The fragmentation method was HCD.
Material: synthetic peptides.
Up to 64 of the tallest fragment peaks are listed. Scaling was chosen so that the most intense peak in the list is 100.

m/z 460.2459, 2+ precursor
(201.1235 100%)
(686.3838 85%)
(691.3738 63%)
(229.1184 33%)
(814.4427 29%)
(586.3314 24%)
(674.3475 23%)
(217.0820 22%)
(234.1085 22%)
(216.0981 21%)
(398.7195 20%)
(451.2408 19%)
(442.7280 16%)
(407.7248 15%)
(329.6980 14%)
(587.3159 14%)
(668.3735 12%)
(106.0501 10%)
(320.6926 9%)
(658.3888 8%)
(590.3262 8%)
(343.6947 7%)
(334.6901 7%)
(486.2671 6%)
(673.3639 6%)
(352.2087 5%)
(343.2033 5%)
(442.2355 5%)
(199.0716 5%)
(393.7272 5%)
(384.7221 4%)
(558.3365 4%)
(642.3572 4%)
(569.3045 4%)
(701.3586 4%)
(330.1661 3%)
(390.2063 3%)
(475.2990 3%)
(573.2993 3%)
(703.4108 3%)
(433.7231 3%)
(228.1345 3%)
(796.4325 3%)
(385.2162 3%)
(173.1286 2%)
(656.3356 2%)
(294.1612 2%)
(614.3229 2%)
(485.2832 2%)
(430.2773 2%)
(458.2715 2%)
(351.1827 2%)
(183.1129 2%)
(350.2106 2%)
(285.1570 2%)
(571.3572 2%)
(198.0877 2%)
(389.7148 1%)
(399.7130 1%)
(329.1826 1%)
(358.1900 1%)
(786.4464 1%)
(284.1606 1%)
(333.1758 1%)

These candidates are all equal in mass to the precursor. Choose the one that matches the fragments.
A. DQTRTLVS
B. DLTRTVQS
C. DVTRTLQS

B; DLTRTVQS. Totals of matched b and y ions: 4 for A, 14 for B and 7 for C.

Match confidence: 99%
Peak annotations:
201.12 → a2
686.38 → b6
691.37 → y6
229.12 → b2
814.44 → b7
674.35 → y6-NH3
217.08 → y2-NH3
234.11 → y2
216.10 → y2-H2O
398.72 → b7-H2O²⁺
451.24 → precursor-H2O²⁺
407.72 → b7²⁺
587.32 → b5
668.37 → b6-H2O
106.05 → y1
658.39 → a6
590.33 → y5
343.69 → b6²⁺
334.69 → b6-H2O²⁺
486.27 → b4
673.36 → y6-H2O
393.73 → y7-H2O²⁺
569.30 → b5-H2O
330.17 → b3
573.30 → y5-NH3
228.13 → internal-VQ
796.43 → b7-H2O
294.16 → b5²⁺
485.28 → internal-RTVQ
458.27 → a4
285.16 → b5-H2O²⁺
329.18 → internal-TVQ
786.45 → y7-H2O
333.18 → y3